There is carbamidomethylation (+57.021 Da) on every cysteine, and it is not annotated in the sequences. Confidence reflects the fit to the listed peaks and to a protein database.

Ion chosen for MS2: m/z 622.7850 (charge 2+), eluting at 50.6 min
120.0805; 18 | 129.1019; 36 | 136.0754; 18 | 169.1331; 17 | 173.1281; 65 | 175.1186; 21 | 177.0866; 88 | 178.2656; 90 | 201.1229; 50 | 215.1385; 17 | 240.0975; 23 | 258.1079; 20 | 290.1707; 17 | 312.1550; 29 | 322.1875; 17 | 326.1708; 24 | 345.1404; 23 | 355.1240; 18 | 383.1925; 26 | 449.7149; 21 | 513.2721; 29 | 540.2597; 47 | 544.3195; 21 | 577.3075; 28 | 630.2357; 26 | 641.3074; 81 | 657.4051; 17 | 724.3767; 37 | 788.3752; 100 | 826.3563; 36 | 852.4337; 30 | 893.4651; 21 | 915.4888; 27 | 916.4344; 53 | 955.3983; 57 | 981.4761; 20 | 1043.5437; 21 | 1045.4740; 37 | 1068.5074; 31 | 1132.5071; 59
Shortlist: {"EQDEAGPVEISA": "90%"}
Molecular formula: C51H81N13O23 | Calculated mass: 1243.5568 Da | Mass error: -1.1 ppm | Source protein: Hepatic and glial cell adhesion molecule (HEPACAM, A0A096MPM8) | Measured neutral mass: 1243.555 Da | Order taken from the database: E1-Q2, D3-G6, P7-V8, S11-A12
Identified fragments:
- 177.09: y2
- 955.40: b9
- 826.36: b8
- 630.24: b6
- 383.19: internal GPVE
- 326.17: internal PVE
- 240.10: b2-H2O
- 345.14: a3
- 258.11: b2
- 355.12: b3-H2O
- 290.17: y3
Probable co-eluting peptide: SIQEELQQLR/2 at m/z 622.34, with y1 175.12, b2 201.12, y4 544.32, y5 657.41, y7 915.49, y8 1043.54

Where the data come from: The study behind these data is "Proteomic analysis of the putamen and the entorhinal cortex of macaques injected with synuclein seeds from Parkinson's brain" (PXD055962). Sample conditions: organism: Papio (baboon). The protease used was trypsin. These are HCD spectra acquired on Orbitrap Fusion Lumos.